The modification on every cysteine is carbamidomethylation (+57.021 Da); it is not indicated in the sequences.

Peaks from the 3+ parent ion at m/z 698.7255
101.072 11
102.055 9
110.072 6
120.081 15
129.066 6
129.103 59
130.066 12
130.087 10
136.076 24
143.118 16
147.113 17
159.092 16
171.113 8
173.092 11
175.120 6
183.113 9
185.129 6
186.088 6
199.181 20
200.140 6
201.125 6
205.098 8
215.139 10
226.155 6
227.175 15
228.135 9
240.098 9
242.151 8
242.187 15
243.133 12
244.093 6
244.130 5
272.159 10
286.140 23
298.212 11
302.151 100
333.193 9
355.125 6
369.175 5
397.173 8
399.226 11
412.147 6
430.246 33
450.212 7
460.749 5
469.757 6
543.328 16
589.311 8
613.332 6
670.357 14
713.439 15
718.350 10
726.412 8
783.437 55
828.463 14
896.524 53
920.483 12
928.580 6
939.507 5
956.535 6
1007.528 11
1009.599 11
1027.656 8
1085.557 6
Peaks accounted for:
y1	205.098
y2	302.151
y3	430.246
y4	543.328
y6	713.439
y7	828.463
y9	1085.557
b2	171.113
b3	286.140
b7	670.357
b8	783.437
b9	896.524
b10	1009.599
y8-H2O^2	469.757
a2	143.118
int GA	129.066
int AL	185.129
int QG	186.088
int LL-CO	199.181
int LE-CO	215.139
int KP	226.155
int LL	227.175
int GAL	242.151
int IK	242.187
int LE	243.133
int QD	244.093
int DK	244.130
int ALL	298.212
int DGII	399.226
imm(Q)	101.072
imm(E)	102.055
imm(W)	159.092
Top hit: GIDKQGALLLEQDGIIKPW, high, 99%
PTMs: none; Chemical formula: C96H156N24O28; Calculated mass: 2093.1521 Da; Precursor error: +1.2 ppm; Intensity explained: 62%; Bonds covered: 12 of 18; Protein match: Bifunctional ligase/repressor BirA (birA, P06709); Taxon: Escherichia coli; Precursor neutral mass: 2093.155 Da; Specificity: one end was not made by the enzyme; Order taken from the database: G1-I2, K4-A7, E11-Q12, G14-I15

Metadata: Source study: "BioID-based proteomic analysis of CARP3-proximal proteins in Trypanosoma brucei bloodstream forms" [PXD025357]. Organism: Trypanosoma brucei. Sample conditions: material: cells; time: bloodstream form. The proteins underwent trypsin digestion. Instrument used: Q Exactive. Where isotope peaks gave a fragment's charge, it was converted to its singly charged m/z.